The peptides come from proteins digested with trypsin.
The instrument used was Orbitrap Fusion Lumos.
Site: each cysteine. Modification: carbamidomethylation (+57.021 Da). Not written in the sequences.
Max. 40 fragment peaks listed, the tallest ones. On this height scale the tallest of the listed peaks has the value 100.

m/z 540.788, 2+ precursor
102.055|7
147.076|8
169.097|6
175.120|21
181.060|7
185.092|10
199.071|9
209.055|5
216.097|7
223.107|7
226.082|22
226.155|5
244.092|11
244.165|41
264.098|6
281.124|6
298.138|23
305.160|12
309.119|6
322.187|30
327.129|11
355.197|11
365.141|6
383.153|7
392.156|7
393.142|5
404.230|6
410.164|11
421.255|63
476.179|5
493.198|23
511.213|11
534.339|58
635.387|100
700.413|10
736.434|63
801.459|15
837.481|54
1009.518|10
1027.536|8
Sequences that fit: {"ENTTTIVFR": 0.99}
Formula: C47H77N13O16
Calculated mass: 1079.5611 Da
Explained intensity: 63%
Cleavages seen: 7 of 8
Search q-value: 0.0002
Order taken from the database: E1-N2
What each peak is:
y1: 175.12
y2: 322.19
y3: 421.26
y4: 534.34
y5: 635.39
y6: 736.43
y7: 837.48
b2: 244.09
y2-NH3: 305.16
y3-NH3: 404.23
b2-H2O: 226.08
b3-H2O: 327.13
a1: 102.06
a2: 216.10